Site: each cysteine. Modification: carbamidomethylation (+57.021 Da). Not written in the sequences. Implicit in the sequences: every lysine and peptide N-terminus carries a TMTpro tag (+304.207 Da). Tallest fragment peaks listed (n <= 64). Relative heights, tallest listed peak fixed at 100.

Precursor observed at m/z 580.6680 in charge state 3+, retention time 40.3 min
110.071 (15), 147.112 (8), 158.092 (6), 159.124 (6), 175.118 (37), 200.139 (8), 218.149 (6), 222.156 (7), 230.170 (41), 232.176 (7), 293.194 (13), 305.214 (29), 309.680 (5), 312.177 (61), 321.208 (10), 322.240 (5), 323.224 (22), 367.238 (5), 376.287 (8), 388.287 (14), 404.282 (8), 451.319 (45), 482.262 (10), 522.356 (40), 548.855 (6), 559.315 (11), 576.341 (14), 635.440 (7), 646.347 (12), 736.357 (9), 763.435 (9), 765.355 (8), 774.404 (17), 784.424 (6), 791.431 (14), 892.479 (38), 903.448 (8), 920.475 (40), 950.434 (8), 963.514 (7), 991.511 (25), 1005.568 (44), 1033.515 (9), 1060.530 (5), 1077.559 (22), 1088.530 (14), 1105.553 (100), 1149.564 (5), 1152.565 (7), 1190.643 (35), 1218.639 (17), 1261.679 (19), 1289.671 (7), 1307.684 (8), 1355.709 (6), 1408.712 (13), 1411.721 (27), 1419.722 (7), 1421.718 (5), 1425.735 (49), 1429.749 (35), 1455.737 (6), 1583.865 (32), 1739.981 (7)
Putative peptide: RDSQEANLAK [almost certain, 99%]
Elemental formula: C61[13C]14H128N18[15N]4O24
Theoretical neutral mass: 1738.9823 Da
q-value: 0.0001
Observed mass: 1738.982 Da
Labelled peaks: 1105.553 b7; 451.319 y1; 920.475 b5; 522.356 y2; 892.479 a5; 1190.643 a8; 305.214 whole tag; 991.511 b6; 1077.559 a7; 1261.679 y9-H2O; 774.404 b4-NH3; 1218.639 b8; 791.431 b4; 576.341 b2; 1088.530 b7-NH3; 646.347 b3-NH3; 559.315 b2-NH3; 763.435 a4; 903.448 b5-NH3; 1739.981 prec; 635.440 y3; 1289.671 b9; 963.514 a6

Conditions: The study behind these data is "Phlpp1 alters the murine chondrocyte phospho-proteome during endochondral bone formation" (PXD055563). The sample was taken from Mus musculus. Experimental condition: material: chondrocytes; extract: total protein (unenriched); fraction: 11. Peptides were produced with trypsin as the protease. What were the spectra measured on? Orbitrap Fusion Lumos.